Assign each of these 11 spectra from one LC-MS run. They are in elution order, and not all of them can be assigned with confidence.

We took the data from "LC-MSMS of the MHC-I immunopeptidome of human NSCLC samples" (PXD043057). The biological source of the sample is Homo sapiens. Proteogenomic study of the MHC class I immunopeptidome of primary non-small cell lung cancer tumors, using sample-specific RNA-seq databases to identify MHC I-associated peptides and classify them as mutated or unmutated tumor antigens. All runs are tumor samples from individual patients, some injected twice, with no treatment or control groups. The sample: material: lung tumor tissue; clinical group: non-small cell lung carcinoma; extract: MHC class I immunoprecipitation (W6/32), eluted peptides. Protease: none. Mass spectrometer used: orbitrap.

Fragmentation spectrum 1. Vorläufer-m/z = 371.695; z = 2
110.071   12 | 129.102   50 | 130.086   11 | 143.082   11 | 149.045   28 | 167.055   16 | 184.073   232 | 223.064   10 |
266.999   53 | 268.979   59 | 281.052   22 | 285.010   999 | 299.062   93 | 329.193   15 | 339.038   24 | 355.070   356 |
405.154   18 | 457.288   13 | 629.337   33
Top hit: none found

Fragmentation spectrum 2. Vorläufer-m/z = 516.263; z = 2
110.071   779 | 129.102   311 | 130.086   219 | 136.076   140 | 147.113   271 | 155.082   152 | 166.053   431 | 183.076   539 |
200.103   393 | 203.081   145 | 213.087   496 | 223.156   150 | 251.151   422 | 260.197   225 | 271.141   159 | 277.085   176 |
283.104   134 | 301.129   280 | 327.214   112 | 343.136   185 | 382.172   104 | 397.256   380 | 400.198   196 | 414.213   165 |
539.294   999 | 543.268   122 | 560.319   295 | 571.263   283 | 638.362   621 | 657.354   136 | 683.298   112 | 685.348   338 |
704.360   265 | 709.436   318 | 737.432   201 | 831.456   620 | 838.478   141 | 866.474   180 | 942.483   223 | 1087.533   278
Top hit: VARPDVVEM[+15.9949] (fairly confident, 90%)
Matched intensity: 27%
Fragment assignments: y1 at 166.053, y2-H2O at 277.085, b3 at 327.214, b5 at 539.294, b6 at 638.362, a7 at 709.436, b7 at 737.432, a8 at 838.478, b8 at 866.474

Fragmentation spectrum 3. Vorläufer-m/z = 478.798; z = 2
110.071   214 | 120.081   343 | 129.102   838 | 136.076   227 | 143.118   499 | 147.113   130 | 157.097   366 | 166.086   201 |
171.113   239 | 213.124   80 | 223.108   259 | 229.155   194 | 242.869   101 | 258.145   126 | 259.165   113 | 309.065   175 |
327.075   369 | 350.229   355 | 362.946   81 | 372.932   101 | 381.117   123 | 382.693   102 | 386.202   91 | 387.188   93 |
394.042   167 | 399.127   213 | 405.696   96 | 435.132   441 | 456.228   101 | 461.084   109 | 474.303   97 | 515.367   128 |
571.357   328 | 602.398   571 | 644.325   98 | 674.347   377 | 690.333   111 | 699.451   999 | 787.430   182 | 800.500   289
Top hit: GVTPSVIRK (fairly confident, 95%)
Matched intensity: 39% | Protein match: Tripeptidyl-peptidase 1 (TPP1, O14773) | Protein positions: 199-207
Fragment assignments: a2 at 129.102, y1 at 147.113, b2 at 157.097, b3 at 258.145, y6^2+ at 350.229, y4 at 515.367, y5 at 602.398, y6 at 699.451, y7 at 800.500

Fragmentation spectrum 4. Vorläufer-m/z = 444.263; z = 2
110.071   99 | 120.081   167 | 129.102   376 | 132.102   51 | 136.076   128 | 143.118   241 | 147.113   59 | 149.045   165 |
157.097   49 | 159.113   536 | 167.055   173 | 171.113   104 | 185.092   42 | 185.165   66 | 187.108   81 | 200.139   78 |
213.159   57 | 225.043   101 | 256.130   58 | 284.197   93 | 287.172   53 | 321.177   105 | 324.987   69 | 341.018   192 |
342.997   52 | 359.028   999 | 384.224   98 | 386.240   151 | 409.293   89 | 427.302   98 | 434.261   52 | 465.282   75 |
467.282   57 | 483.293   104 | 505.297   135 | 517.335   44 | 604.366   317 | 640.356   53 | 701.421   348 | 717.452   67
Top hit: SVPSAKVSL (leaning, 80%); or other (doubtful, 20%)
Fragment assignments: y1 at 132.102, a2 at 159.113, b2 at 187.108, int PSA at 256.130, int SAK at 287.172, int PSAK at 384.224, int SAKV at 386.240, int PSAKV at 483.293, y5 at 517.335, y6 at 604.366, y7 at 701.421

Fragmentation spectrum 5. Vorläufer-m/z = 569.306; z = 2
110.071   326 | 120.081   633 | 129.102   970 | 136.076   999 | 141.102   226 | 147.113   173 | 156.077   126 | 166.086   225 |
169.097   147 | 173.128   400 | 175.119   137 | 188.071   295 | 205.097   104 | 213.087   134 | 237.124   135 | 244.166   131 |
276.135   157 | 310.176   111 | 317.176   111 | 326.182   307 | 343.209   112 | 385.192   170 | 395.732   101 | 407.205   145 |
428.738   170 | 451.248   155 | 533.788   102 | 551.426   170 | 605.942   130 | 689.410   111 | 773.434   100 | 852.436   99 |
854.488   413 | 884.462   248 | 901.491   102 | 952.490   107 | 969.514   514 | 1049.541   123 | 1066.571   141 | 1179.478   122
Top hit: APDKRIYQF (fairly confident, 90%)
Matched intensity: 42% | Protein match: Src kinase-associated phosphoprotein 2 (SKAP2, O75563) | Protein positions: 191-199
Fragment assignments: imm(F) at 120.081, imm(Y) at 136.076, a2 at 141.102, y1 at 166.086, b2 at 169.097, y2-H2O at 276.135, y8^2+ at 533.788, int PDKRIY at 773.434, y6 at 854.488, y7-NH3 at 952.490, y7 at 969.514, y8-NH3 at 1049.541, y8 at 1066.571

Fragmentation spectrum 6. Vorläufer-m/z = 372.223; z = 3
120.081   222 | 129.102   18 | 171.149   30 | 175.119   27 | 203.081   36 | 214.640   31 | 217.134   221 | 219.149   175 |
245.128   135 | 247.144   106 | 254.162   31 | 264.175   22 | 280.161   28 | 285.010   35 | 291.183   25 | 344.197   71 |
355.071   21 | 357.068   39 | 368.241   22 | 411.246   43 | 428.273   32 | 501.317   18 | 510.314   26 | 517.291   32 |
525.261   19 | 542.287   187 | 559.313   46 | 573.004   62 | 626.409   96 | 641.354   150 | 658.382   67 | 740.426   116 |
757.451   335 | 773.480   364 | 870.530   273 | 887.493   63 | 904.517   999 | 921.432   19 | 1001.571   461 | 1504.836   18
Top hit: LPFVVPRRM (confident, 99%)
Matched intensity: 72% | Protein match: Myosin-9 (MYH9, P35579) | Protein positions: 1926-1934
Fragment assignments: imm(F) at 120.081, int PF-CO at 217.134, int FV-CO at 219.149, int PF at 245.128, int FV at 247.144, int PR at 254.162, y4^2+ at 280.161, int PFV at 344.197, y4-NH3 at 542.287, y4 at 559.313, y5-NH3 at 641.354, y5 at 658.382, y6-NH3 at 740.426, y6 at 757.451, y7-NH3 at 887.493, y7 at 904.517, y8 at 1001.571

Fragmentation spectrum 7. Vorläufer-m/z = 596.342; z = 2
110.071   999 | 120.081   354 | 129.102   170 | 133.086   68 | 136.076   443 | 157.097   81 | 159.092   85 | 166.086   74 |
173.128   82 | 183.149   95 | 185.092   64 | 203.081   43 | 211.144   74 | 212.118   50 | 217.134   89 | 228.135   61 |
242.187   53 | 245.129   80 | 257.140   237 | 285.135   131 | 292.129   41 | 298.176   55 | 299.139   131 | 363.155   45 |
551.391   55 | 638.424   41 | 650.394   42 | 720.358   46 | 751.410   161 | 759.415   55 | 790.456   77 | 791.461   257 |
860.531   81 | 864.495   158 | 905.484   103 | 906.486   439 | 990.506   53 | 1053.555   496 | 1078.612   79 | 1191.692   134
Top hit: FPSPILKVQY (tentative, 45%); or other (tentative, 55%)
Fragment assignments: imm(F) at 120.081, imm(Y) at 136.076, a2 at 217.134, b2 at 245.129, y2-H2O at 292.129, y5 at 650.394, y7 at 860.531

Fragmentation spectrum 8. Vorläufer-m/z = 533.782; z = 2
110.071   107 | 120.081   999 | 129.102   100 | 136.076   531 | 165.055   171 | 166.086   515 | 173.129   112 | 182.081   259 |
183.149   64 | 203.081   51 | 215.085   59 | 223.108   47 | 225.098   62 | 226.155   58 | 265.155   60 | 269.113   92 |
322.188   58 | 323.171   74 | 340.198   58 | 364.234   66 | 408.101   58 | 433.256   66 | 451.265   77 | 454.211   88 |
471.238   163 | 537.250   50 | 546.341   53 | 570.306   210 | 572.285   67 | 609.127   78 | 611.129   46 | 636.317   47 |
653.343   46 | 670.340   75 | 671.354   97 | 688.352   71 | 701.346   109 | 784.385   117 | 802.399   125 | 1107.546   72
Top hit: unidentified
Seems to contain ions of: NPKMVMTVF, charge 2, m/z 533.77; its peaks: y1 at 166.086, y2 at 265.155, b3 at 340.198, b4 at 471.238, b5 at 570.306, b6 at 701.346, b7 at 802.399

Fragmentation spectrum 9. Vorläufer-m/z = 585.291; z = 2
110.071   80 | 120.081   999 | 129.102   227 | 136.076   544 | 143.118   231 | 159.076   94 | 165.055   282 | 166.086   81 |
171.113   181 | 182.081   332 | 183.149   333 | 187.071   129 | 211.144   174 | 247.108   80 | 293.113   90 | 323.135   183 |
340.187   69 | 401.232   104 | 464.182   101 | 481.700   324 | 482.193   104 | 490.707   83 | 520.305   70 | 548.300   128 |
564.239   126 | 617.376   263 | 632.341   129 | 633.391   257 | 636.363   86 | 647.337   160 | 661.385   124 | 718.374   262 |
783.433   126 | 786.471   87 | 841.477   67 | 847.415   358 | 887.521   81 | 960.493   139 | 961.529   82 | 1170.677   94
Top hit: DAAEFWRKF (fairly confident, 85%); or other (doubtful, 15%)
Matched intensity: 20% | Protein match: E3 ubiquitin-protein ligase CBL-B (CBLB, Q13191) | Protein positions: 177-185
Fragment assignments: imm(F) at 120.081, a2 at 159.076, y1 at 166.086, b2 at 187.071, y4 at 636.363, y5 at 783.433

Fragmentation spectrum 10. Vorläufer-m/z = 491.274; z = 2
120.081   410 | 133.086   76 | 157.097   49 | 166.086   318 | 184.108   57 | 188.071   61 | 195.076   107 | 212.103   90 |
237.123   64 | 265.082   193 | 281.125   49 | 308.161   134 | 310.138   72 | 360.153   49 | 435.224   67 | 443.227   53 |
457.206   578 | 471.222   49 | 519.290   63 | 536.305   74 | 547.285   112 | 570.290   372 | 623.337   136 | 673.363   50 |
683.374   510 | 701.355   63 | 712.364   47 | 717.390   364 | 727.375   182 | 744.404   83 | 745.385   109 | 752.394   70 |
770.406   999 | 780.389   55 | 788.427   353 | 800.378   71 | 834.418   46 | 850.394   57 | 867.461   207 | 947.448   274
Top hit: VGFLASVAAF (tentative, 40%); or KFTSIPAAF (doubtful, 15%); or other (tentative, 45%)
Fragment assignments (first sequence): imm(F) at 120.081, b2 at 157.097, y1 at 166.086, y2 at 237.123, y3 at 308.161, y6-H2O at 547.285

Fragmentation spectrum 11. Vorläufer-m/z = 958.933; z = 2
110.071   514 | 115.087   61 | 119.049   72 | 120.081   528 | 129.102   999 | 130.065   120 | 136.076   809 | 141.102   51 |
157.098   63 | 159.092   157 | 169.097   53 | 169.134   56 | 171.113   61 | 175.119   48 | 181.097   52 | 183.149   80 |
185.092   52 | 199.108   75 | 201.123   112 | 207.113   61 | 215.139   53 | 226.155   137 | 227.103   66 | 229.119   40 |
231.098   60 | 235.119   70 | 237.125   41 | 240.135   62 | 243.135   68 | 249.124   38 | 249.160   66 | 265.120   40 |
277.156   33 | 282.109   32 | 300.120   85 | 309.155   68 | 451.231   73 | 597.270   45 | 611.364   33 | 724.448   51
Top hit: not identified